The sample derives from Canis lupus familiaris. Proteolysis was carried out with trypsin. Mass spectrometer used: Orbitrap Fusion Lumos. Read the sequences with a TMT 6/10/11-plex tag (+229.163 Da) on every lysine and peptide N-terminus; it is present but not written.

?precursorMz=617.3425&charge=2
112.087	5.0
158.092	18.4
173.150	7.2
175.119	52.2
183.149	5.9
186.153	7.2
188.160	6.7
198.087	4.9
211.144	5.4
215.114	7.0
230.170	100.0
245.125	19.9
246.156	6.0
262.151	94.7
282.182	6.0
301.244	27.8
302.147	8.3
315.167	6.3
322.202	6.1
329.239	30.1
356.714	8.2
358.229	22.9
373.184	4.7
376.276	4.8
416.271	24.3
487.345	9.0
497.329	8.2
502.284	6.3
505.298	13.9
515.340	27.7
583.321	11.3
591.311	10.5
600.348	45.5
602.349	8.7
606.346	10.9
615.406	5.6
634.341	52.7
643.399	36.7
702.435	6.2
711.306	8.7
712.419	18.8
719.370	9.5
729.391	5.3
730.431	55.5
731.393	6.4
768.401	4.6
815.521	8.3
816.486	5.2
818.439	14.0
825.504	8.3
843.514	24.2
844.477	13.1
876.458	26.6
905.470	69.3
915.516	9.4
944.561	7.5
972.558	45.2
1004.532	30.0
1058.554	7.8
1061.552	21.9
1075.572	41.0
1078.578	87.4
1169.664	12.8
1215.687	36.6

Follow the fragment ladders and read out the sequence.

Precursor m/z 617.3425, charge 2+, neutral mass 1232.670 Da.

The y-ion series, read from the C-terminus, with a start of 19.018 (water plus a proton):
y1 175.119: +156.101 = R
y? 600.348: +425.229 = a stretch of undetermined residues
y? 729.391: +129.043 = E
y? 876.458: +147.067 = F
Step from the last y ion to MH+: 357.22 = Q with the terminal +229.16

Start at 1.007 (a proton) and follow the b series from the N-terminus:
b1 358.229: +357.222 = Q with the terminal +229.16
b2 505.298: +147.069 = F
b3 634.341: +129.043 = E
b4 731.393: +97.052 = P
b5 844.477: +113.084 = L/I
b6 915.516: +71.039 = A
Remaining mass between the last b ion and MH+ - H2O: 300.15 = a stretch of undetermined residues

From b 915.516, y 175.119 and the neutral mass: 144.05 = a gap that fits G + S (order open)

From these steps alone: QFEPLA[144.05]R. L stands for leucine or isoleucine, which have the same mass.

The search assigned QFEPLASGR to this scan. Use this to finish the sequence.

Gap 144.05 -> SG (144.053)
The peptide's calculated mass is 1232.672 Da.

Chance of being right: 0.99
What each peak is: 112.087 (imm(R-17)); 158.092 (y1-17); 175.119 (y1); 215.114 (y2-17); 230.170 (cleaved tag); 282.182 (internal PLA); 302.147 (y3-17); 358.229 (b1); 373.184 (y4-17); 505.298 (b2); 583.321 (y6-17); 600.348 (y6); 606.346 (a3); 634.341 (b3); 729.391 (y7); 731.393 (b4); 816.486 (a5); 844.477 (b5); 876.458 (y8); 915.516 (b6)